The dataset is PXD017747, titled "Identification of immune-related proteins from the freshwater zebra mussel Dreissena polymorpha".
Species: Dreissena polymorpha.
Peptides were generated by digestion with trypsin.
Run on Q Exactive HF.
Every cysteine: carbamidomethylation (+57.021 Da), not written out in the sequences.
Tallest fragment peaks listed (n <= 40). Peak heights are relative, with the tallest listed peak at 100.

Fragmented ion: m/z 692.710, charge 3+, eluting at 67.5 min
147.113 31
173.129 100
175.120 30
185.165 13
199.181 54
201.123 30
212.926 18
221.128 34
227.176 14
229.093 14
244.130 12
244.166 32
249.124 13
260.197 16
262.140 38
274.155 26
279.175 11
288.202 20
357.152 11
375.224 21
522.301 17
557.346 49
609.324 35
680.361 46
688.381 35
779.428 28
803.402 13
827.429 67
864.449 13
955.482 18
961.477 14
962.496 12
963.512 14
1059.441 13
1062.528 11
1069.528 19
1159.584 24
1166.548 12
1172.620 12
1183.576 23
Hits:
1. LIPLHTLEPTGTDMPTALR [99%]
Modifications: none
Chemical formula: C92H154N24O28S
Calculated monoisotopic mass: 2075.1085 Da
Cleavages seen: 9 of 18
Fragment assignments: 175.120 [y1] | 199.181 [a2] | 227.176 [b2] | 279.175 [y5++] | 288.202 [y2] | 557.346 [y5] | 688.381 [y6] | 803.402 [y7] | 961.477 [y9] | 1062.528 [y10] | 1159.584 [y11]
Probable second peptide in the scan: SLNNQFASFIDK (2+, m/z 692.35): 147.113 [y1] | 201.123 [b2] | 262.140 [y2] | 375.224 [y3] | 609.324 [y5] | 680.361 [y6] | 827.429 [y7] | 1069.528 [y9] | 1183.576 [y10]